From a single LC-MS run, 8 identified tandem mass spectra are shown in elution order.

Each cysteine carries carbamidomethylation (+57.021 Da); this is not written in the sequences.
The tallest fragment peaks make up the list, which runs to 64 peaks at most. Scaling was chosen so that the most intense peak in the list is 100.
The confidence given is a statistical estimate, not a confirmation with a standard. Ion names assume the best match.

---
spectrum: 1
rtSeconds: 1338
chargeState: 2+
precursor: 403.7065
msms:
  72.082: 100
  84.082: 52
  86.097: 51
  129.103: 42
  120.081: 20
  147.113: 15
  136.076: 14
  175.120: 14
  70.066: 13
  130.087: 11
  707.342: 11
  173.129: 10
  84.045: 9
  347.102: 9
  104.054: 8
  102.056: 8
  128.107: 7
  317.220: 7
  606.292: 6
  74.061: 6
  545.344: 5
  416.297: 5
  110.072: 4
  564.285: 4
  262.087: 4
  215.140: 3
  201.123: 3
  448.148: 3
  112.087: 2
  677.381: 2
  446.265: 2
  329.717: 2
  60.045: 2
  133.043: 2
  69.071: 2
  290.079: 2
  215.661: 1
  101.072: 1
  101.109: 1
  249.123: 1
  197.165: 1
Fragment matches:
147.113,y1 +K
317.220,y3 +GI
446.265,y4 +E
606.292,y5 +C
707.342,y6 +T
201.123,b2 +VT
129.103,y1-H2O
130.087,y1-NH3
173.129,a2
262.087,internal-TC
290.079,internal-CE
347.102,internal-CEG
448.148,internal-TCEG
72.082,Imm-V
74.061,Imm-T
84.045,Imm-E-H2O
84.082,Imm-K-NH3
86.097,Imm-L/I
101.109,Imm-K
102.056,Imm-E
133.043,Imm-C(cam)
Top hit: VTCEGIK
Conf.: 99%
Precursor error: -2.4 ppm
Share of listed intensity explained: 75%

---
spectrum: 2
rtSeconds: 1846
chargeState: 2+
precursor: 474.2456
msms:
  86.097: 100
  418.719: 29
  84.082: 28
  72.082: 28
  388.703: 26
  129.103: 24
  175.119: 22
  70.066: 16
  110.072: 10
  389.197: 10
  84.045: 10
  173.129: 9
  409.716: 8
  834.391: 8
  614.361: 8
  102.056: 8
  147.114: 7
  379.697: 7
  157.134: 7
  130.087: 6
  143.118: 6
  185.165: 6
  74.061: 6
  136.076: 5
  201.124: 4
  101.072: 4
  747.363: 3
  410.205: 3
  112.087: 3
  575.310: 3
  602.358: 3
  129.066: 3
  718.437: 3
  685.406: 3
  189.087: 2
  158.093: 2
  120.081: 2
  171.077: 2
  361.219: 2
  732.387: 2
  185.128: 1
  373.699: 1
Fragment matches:
175.119,y1 +R
361.219,y3 +VS
575.310,y5 +VD
747.363,y7 +GD
834.391,y8 +S
201.124,b2 +IS
158.093,y1-NH3
173.129,a2
72.082,Imm-V
86.097,Imm-L/I
112.087,Imm-R-NH3
Top hit: ISGDVDVSR
Conf.: 98%
Precursor error: +4.9 ppm
Share of listed intensity explained: 42%

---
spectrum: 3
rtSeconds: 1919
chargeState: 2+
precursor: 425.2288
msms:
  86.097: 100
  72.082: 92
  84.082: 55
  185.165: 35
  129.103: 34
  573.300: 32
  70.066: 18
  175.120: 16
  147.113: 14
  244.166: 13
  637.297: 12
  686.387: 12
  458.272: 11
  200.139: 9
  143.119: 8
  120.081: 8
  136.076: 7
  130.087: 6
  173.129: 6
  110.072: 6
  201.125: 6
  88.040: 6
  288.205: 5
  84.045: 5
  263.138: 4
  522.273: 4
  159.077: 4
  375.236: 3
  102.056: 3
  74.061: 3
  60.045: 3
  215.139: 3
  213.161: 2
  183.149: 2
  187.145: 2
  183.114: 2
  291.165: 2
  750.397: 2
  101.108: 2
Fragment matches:
175.120,y1 +R
288.205,y2 +I
375.236,y3 +S
522.273,y4 +M[+15.9949]
637.297,y5 +D
213.161,b2 +VL
458.272,y4-CH4SO
573.300,y5-CH4SO
686.387,y6-CH4SO
185.165,a2
173.129,internal-SI-CO
183.114,internal-SI-H2O
201.125,internal-SI
60.045,Imm-S
72.082,Imm-V
86.097,Imm-L/I
88.040,Imm-D
Top hit: VLDM[+15.9949]SIR
Conf.: 99%
Precursor error: +0.5 ppm
Share of listed intensity explained: 62%

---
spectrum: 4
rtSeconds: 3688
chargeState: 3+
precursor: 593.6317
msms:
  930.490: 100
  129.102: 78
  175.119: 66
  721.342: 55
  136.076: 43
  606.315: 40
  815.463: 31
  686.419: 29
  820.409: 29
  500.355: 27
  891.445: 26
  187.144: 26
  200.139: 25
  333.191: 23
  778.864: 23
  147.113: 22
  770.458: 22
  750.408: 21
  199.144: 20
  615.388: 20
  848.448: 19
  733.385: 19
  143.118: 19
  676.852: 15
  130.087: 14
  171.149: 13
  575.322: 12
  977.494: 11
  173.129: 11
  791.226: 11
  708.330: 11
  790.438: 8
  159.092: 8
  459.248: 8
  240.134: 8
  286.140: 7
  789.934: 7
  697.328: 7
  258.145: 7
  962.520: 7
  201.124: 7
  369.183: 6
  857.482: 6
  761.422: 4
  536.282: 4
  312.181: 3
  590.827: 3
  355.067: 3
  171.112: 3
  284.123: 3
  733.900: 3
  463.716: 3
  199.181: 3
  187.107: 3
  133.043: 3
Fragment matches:
147.113,y1 +K
333.191,y2 +W
575.322,y4 +EL
761.422,y6 +SV
848.448,y7 +S
977.494,y8 +E
258.145,b2 +EK
129.102,y1-H2O
130.087,y1-NH3
240.134,b2-H2O
159.092,Imm-W
Top hit: EKESQSLESSVELWK
Conf.: 90%
Precursor error: -0.1 ppm
Share of listed intensity explained: 20%
Apparently also in the isolation window: SGIDEADVLIR (2+), giving y1 175.119, y4 500.355, y6 686.419, y7 815.463, y8 930.490

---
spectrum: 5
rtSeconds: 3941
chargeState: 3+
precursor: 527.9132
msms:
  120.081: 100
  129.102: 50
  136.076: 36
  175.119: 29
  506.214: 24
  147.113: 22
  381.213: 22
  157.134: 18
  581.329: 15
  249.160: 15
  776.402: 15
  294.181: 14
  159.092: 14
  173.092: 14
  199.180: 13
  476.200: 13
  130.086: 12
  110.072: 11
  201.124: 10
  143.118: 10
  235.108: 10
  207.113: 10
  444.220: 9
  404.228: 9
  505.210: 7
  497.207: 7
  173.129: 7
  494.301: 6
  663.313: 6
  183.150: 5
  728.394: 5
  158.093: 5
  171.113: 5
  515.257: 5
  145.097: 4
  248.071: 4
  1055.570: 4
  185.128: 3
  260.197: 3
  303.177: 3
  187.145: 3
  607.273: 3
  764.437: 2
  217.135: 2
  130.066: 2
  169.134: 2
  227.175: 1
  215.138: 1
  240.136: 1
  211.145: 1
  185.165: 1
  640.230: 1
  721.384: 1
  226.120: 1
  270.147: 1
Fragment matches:
147.113,y1 +K
294.181,y2 +F
381.213,y3 +S
494.301,y4 +I
581.329,y5 +S
728.394,y6 +F
248.071,b2 +SC
505.210,b4 +KE
129.102,y1-H2O
130.086,y1-NH3
497.207,internal-FSDF
120.081,Imm-F
Top hit: SCKEFSDFSISFK
Conf.: 99%
Precursor error: -0.2 ppm
Share of listed intensity explained: 44%

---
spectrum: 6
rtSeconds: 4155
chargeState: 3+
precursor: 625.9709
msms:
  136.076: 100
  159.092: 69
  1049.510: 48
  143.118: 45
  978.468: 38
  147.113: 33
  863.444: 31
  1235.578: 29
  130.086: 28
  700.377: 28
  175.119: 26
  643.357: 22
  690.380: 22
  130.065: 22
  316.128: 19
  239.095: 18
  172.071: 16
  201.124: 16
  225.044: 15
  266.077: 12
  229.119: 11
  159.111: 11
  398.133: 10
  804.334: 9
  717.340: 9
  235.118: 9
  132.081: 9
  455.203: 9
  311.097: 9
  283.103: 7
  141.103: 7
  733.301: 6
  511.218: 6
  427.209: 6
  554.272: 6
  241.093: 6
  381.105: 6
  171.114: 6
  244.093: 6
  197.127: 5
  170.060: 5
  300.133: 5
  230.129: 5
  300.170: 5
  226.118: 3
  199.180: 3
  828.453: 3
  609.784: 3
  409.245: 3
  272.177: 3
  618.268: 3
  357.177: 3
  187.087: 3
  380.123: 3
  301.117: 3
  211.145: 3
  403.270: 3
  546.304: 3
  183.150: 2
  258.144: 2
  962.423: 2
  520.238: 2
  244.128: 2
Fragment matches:
147.113,y1 +K
409.245,y3 +YV
546.304,y4 +H
643.357,y5 +P
700.377,y6 +G
863.444,y7 +Y
978.468,y8 +D
1049.510,y9 +A
1235.578,y10 +W
172.071,b2 +NG
300.133,b3 +Q
130.086,y1-NH3
609.784,y10-NH3 2+
283.103,b3-NH3
398.133,b4-NH3
511.218,b5-NH3
201.124,internal-DL-CO
229.119,internal-DL
235.118,internal-PH
244.093,internal-QD
272.177,internal-IW-CO
300.170,internal-IW
301.117,internal-GQD
357.177,internal-QDL
455.203,internal-YGPH
136.076,Imm-Y
159.092,Imm-W
Top hit: NGQDLIWADYGPHYVK
Conf.: 99%
Precursor error: -2.3 ppm
Share of listed intensity explained: 63%

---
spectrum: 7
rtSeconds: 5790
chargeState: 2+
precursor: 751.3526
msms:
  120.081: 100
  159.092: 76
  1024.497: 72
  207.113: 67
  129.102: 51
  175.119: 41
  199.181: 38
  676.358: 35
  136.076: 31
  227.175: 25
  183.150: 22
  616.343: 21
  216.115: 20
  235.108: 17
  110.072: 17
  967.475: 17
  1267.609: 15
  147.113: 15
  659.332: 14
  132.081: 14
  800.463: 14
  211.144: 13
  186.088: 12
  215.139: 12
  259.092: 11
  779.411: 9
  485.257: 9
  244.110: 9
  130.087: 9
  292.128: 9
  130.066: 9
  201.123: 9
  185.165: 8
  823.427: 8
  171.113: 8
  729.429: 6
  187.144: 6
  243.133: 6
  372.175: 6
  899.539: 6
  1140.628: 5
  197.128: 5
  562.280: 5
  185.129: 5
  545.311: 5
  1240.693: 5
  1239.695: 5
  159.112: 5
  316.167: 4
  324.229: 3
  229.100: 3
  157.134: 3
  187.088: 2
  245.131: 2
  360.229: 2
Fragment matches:
175.119,y1 +R
676.358,y5
823.427,y6 +F
967.475,y8 +GS
1024.497,y9 +G
1267.609,y11 +GW
235.108,b2 +SF
292.128,b3 +G
562.280,y4-NH3
659.332,y5-NH3
207.113,a2
216.115,internal-GW-CO
244.110,internal-GW
245.131,internal-FP
316.167,internal-PFA
120.081,Imm-F
159.092,Imm-W
Top hit: SFGWGGSFPFAWR
Conf.: 99%
Precursor error: -2.1 ppm
Share of listed intensity explained: 54%

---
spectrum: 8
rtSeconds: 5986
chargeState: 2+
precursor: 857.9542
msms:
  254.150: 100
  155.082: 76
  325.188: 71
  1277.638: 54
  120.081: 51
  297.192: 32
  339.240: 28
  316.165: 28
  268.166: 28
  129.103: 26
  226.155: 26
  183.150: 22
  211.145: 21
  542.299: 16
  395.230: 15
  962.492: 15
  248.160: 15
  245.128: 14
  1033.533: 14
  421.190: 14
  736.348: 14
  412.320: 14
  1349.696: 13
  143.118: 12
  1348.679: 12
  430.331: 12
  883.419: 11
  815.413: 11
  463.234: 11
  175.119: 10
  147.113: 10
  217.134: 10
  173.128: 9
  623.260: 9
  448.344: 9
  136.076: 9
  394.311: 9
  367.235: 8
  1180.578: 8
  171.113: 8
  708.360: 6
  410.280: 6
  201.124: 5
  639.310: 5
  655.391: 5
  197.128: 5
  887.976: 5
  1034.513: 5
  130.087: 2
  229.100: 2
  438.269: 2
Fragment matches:
147.113,y1 +K
248.160,y2 +T
395.230,y3 +F
542.299,y4 +F
655.391,y5 +L
815.413,y6 +C
962.492,y7 +F
1033.533,y8 +A
1180.578,y9 +F
1277.638,y10 +P
1348.679,y11 +A
211.145,b2 +IP
268.166,b3 +G
367.235,b4 +V
438.269,b5 +A
129.103,y1-H2O
130.087,y1-NH3
183.150,a2
339.240,a4
410.280,a5
254.150,internal-PGV
316.165,internal-APF
325.188,internal-PGVA
421.190,internal-FCL
463.234,internal-PFAF
736.348,internal-PFAFCL
120.081,Imm-F
Top hit: IPGVAPFAFCLFFTK
Conf.: 99%
Precursor error: -0.8 ppm
Share of listed intensity explained: 66%

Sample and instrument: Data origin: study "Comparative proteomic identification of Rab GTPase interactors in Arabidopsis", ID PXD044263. The origin of the sample is Arabidopsis thaliana. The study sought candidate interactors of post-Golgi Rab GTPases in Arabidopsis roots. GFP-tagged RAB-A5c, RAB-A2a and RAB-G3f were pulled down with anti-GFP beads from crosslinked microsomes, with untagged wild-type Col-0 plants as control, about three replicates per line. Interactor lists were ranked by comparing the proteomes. Sample conditions: strain: Col-0; material: roots; treatment: naphthyl acetic acid; dose: 5 µM; time: 3 days after treatment (17 days growth); medium: 0.3x Murashige and Skoog, 1% sucrose, liquid; extract: anti-GFP co-immunoprecipitation of crosslinked microsomes. The sample was digested using trypsin. Data acquired on Q Exactive.